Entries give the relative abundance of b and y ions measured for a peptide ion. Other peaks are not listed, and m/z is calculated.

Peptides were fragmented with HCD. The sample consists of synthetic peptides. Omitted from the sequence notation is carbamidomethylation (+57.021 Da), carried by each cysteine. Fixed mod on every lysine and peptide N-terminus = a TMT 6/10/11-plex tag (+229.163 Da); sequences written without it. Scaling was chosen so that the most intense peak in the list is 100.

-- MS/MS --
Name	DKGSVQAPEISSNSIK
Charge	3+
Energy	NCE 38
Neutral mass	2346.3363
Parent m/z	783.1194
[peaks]
537.321 100 b6 2+; 376.276 48 y1
572.840 44 b7 2+; 423.758 26 b4 2+
473.292 25 b5 2+; 864.499 23 y6
685.888 20 b9 2+; 576.392 19 y3
777.467 17 y5; 489.360 15 y2
1073.635 15 b6; 345.197 11 b1
690.435 10 y4; 846.509 10 b4
1203.678 9 y9; 945.577 8 b5
977.583 7 y7; 1144.673 6 b7
621.366 4 b8 2+; 742.430 4 b10 2+
759.477 4 b3; 351.731 3 b2 2+
380.242 3 b3 2+; 1106.625 3 y8
602.343 2 y9 2+; 702.455 2 b2
1274.715 2 y10; 1370.768 2 b9
785.946 1 b11 2+; 829.462 1 b12 2+

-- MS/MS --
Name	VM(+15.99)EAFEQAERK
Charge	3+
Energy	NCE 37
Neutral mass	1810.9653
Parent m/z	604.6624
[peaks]
430.761 100 y5 2+; 266.692 57 y2 2+
329.239 57 b1; 376.276 57 y1
604.335 57 y8 2+; 668.857 29 y9 2+
676.354 29 b4

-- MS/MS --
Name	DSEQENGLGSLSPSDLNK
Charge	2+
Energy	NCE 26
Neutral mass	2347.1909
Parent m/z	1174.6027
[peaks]
603.403 100 y3; 902.514 86 y6
989.547 49 y7; 1102.521 43 b8
345.197 38 b1; 1246.684 37 y10
818.373 33 b5; 376.276 30 y1
1446.691 30 b12; 561.272 29 b3
1359.659 26 b11; 490.319 21 y2
932.416 21 b6; 689.330 18 b4
1159.543 18 b9; 1189.663 12 y9
1416.790 12 y12; 718.430 9 y4
1530.833 9 y13; 1745.803 9 b15
432.229 7 b2

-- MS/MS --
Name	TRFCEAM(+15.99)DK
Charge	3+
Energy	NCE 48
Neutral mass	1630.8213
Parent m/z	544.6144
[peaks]
376.276 100 y1; 491.303 46 y2
462.234 33 b5 2+; 244.163 29 b2 2+
497.753 14 b6 2+; 331.218 13 b1
397.713 11 b4 2+; 634.387 11 b3
317.697 10 b3 2+; 923.461 9 b5
487.319 5 b2; 1256.560 5 b8
994.498 3 b6; 794.418 2 b4

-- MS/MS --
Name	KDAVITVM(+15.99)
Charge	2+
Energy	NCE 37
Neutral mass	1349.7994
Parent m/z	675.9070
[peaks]
436.784 100 b4 2+; 543.850 98 b6 2+
493.326 93 b5 2+; 166.053 41 y1
872.561 39 b4; 985.645 23 b5
773.492 22 b3; 702.455 19 b2
593.384 17 b7 2+; 265.122 15 y2
1086.692 11 b6; 587.428 6 b1
366.169 2 y3; 1185.761 2 b7

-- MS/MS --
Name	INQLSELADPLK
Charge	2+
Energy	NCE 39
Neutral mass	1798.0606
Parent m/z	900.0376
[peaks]
586.413 100 y3; 376.276 42 y1
1213.663 25 b9; 585.356 22 b3
343.254 20 b1; 457.297 16 b2
914.514 13 b6; 698.440 12 b4
701.440 12 y4; 785.472 8 b5
1027.599 8 b7; 1098.636 8 b8
489.360 5 y2; 772.477 5 y5
885.561 5 y6; 1101.635 5 y8

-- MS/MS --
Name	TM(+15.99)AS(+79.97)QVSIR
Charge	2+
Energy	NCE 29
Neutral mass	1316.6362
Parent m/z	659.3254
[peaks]
175.119 100 y1; 375.235 94 y3
602.362 85 y5; 288.203 31 y2
943.416 29 b6; 331.218 20 b1
474.303 19 y4; 478.253 19 b2
549.290 18 b3